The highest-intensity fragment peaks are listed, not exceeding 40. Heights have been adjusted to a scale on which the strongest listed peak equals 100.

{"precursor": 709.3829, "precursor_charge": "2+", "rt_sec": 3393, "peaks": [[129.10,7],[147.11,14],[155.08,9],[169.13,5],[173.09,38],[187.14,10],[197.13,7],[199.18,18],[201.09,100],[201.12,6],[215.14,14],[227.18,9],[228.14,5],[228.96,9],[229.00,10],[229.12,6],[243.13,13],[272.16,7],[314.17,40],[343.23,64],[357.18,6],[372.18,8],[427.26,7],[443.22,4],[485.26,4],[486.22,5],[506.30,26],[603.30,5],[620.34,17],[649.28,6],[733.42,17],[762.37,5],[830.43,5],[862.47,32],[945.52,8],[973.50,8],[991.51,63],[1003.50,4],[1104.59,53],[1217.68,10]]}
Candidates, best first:
* AEILEELNYPVK, 0.99
PTMs: none
Monoisotopic mass: 1416.7500 Da
Cleavages seen: 9 of 11
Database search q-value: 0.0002
Neutral mass: 1416.751 Da
Order not fixed by the main ion series: A1-E2, P10-V11
Explained peaks: y(1) +K (147.11); y(3) +PV (343.23); y(4) +Y (506.30); y(5) +N (620.34); y(6) +L (733.42); y(7) +E (862.47); y(8) +E (991.51); y(9) +L (1104.59); y(10) +I (1217.68); b(2) +AE (201.09); b(3) +I (314.17); b(4) +L (427.26); y(1)-H2O (129.10); y(8)-H2O (973.50); a(2) (173.09); int(PV-CO) (169.13); int(PV) (197.13); int(IL-CO) (199.18); int(EI-CO) (215.14); int(IL) (227.18); int(LN) (228.14); int(EI) (243.13); int(ELN) (357.18); int(LEE) (372.18); int(EILE) (485.26); int(EELN) (486.22)

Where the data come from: The protease used was trypsin. Acquired on Orbitrap Exploris 480 with HCD.